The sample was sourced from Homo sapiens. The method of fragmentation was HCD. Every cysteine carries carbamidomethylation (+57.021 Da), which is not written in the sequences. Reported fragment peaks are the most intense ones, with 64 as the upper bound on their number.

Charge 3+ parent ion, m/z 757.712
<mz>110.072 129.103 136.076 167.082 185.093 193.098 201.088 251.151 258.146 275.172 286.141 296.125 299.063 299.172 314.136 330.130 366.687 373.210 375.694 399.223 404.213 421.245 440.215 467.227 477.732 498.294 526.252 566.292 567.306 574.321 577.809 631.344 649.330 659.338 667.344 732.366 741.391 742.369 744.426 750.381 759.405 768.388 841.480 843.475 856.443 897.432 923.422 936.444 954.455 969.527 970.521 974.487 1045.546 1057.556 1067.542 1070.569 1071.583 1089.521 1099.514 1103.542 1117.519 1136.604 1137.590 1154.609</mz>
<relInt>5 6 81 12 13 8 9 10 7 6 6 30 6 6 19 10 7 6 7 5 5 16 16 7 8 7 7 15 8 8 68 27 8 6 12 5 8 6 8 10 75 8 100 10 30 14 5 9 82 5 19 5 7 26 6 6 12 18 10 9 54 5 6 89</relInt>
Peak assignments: 841.480 y(8); 1154.609 y(11); 954.455 b(9); 136.076 immonium Y; 577.809 y(11)²⁺; 1117.519 b(10); 296.125 int(PSE-H2O); 631.344 y(6); 1057.556 y(10); 314.136 int(PSE); 970.521 y(9); 1089.521 a(10); 421.245 y(8)²⁺; 440.215 b(8)-H2O²⁺; 566.292 b(5); 897.432 b(8); 185.093 int(PS); 667.344 b(6); 167.082 int(PS-H2O); 750.381 b(7)-H2O; 1099.514 b(10)-H2O; 251.151 b(2); 936.444 b(9)-H2O; 477.732 b(9)²⁺; 649.330 b(6)-H2O; 574.321 y(5); 744.426 y(7); 768.388 b(7); 375.694 b(7)-H2O²⁺; 467.227 b(4); 258.146 y(2)-NH3; 275.172 y(2); 1067.542 y(20)²⁺; 1137.590 y(11)-NH3; 659.338 y(12)²⁺; 129.103 y(1)-H2O; 1136.604 y(11)-H2O; 404.213 y(3); 110.072 immonium H
Hits: {"HLSEVTTEGYPSEPLGGLEQK": 0.99}
Calculated monoisotopic mass: 2270.1067 Da | Backbone bonds with an ion: 17 of 20 | Observed mass: 2270.114 Da